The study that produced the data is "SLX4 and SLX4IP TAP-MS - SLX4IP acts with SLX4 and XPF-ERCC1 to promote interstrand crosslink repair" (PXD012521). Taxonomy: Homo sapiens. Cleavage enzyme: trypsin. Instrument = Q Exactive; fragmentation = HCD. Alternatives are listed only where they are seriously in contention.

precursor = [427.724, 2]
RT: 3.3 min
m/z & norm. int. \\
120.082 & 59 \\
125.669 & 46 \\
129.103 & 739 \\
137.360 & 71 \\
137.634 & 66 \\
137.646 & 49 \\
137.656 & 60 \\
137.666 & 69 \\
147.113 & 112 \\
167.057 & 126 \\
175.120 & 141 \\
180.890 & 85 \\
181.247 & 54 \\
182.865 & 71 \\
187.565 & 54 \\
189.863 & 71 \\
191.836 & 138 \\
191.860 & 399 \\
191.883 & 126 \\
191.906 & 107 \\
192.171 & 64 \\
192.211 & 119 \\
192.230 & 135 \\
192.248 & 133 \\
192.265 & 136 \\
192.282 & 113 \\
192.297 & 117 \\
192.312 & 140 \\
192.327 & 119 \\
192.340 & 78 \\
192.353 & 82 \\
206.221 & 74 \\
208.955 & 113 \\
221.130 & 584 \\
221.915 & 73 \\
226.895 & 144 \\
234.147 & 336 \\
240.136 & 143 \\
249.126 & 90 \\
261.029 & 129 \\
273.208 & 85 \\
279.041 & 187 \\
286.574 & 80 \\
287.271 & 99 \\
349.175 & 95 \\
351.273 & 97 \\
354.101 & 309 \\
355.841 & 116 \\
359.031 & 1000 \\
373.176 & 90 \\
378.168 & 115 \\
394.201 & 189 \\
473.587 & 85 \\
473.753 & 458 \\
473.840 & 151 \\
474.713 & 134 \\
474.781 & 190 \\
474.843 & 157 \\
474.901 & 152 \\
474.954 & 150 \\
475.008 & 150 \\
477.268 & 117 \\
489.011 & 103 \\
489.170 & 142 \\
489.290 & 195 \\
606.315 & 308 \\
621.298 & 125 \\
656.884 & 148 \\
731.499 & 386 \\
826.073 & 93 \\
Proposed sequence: TFEKDSK [high]
Formula: C37H59N9O14 | Share of listed intensity explained: 24% | Cleavages seen: 5 of 6 | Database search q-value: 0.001 | Protein: DNA repair endonuclease XPF (ERCC4, Q92889) | Species: Homo sapiens | Residues the ladder does not order: T1-F2
Peak labels:
120.082 → immonium F
129.103 → y1-H2O
147.113 → y1
221.130 → a2
234.147 → y2
249.126 → b2
349.175 → y3
378.168 → b3
477.268 → y4
606.315 → y5
621.298 → b5